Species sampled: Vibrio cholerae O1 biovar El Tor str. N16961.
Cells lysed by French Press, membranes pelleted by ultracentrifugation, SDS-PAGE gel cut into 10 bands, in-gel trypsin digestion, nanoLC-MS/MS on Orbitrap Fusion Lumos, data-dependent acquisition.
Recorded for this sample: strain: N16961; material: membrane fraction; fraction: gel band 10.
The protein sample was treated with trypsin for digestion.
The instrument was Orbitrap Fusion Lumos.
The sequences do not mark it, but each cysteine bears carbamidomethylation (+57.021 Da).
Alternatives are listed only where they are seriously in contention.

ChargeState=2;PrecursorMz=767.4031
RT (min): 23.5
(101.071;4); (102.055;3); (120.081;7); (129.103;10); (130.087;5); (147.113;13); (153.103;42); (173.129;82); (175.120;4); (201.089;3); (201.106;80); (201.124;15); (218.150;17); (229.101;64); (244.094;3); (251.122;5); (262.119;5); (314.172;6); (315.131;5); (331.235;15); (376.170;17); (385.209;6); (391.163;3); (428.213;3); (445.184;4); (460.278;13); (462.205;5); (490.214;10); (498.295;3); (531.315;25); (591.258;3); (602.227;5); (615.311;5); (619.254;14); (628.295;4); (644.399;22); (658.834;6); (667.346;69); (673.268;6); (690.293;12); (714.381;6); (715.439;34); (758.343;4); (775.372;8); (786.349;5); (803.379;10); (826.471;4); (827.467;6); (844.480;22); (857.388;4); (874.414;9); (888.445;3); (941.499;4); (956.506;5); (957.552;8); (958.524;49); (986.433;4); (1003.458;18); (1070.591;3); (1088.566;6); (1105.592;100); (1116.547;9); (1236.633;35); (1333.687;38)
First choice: TVPMFNEALAELAK - 99%
Molecular formula: C69H112N16O21S | Calculated monoisotopic mass: 1532.7909 Da | Matched intensity: 81% | Bonds covered: 12 of 13 | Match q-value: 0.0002 | Organism: Vibrio cholerae | Order not shown by the fragments: T1-V2
Peaks accounted for: immonium E at 102.055, immonium F at 120.081, y1-H2O at 129.103, y1-NH3 at 130.087, y1 at 147.113, a2 at 173.129, int. EA at 201.089, int. PM-CO at 201.106, b2 at 201.124, y2 at 218.150, int. PM at 229.101, int. NE at 244.094, int. FN at 262.119, int. EAL at 314.172, int. NEA at 315.131, y3 at 331.235, int. PMF at 376.170, int. EALA at 385.209, int. FNE at 391.163, int. NEAL at 428.213, y4 at 460.278, int. PMFN at 490.214, y5 at 531.315, int. PMFNE at 619.254, y6 at 644.399, y12-NH3^2 at 658.834, y12^2 at 667.346, int. PMFNEA at 690.293, y7 at 715.439, y8-H2O at 826.471, y8 at 844.480, y9-NH3 at 941.499, y9 at 958.524, y10-NH3 at 1088.566, y10 at 1105.592, y11 at 1236.633, y12 at 1333.687